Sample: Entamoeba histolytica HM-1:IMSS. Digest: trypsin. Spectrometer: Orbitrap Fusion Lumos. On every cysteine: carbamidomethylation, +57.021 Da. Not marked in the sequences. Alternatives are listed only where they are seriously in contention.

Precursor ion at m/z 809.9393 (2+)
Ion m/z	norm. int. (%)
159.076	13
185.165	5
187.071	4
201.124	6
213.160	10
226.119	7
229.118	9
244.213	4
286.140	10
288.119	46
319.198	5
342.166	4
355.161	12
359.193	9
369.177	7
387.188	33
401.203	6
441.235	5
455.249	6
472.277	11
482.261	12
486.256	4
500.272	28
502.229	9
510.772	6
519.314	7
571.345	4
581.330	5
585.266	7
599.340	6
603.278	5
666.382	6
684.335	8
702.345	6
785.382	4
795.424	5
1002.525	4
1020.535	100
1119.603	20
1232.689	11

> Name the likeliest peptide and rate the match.
1. TGEVLVPQEFTVTAK, 99%

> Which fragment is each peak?
y3 (319.198), y5 (519.314), y6 (666.382), y7 (795.424), y9 (1020.535), y9++ (510.772), y10 (1119.603), y11 (1232.689), b2 (159.076), b3 (288.119), b4 (387.188), b5 (500.272), b6 (599.340), y2-NH3 (201.124), y9-H2O (1002.525), b4-H2O (369.177), b5-H2O (482.261), b6-H2O (581.330), a4 (359.193), a5 (472.277), a6 (571.345), internal-VL-CO (185.165), internal-GE (187.071), internal-VL (213.160), internal-PQ (226.119), internal-EV (229.118), internal-GEV (286.140), internal-PQE (355.161), internal-PQEF (502.229), internal-PQEFT (603.278), internal-PQEFTV (702.345)

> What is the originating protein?
Filamin 2, putative (EHI_104630, C4LZ72), residues 259 to 273; the same sequence is also encoded elsewhere (other genes: 1).